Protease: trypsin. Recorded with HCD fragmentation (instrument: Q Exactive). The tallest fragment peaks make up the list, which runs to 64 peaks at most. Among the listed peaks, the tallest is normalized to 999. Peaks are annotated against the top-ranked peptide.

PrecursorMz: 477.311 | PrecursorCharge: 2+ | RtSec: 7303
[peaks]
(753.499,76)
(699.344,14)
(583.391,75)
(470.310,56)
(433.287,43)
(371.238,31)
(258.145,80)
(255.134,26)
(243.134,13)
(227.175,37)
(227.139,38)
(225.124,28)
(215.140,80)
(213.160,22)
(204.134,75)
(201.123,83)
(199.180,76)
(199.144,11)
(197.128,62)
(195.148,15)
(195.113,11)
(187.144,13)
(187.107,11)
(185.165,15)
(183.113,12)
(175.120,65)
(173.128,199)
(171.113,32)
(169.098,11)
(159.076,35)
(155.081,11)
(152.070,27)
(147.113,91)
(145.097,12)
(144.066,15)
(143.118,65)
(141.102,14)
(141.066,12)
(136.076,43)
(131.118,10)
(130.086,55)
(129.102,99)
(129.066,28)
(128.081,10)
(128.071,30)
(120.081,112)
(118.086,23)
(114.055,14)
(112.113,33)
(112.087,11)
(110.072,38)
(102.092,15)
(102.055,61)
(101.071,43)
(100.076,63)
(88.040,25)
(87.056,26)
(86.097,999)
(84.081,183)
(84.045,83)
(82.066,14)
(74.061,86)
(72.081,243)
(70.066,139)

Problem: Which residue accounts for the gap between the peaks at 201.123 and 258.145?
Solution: The peaks are 57.022 apart, matching glycine (G) with residue mass 57.021.

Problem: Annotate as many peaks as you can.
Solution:
  70.07 immonium P
  72.08 immonium V
  86.10 immonium L/I
  112.09 immonium R-NH3
  143.12 LG-CO internal
  171.11 LG internal
  173.13 a2
  175.12 y1
  183.11 b2-H2O
  185.17 LV-CO internal
  197.13 VP internal
  199.14 VV internal
  199.18 LL-CO internal
  201.12 b2
  213.16 LV internal
  227.18 LL internal
  258.15 b3
  371.24 y3
  470.31 y4
  583.39 b6
  753.50 y7

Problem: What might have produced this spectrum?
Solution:
  SLGLLVVPR - 0.98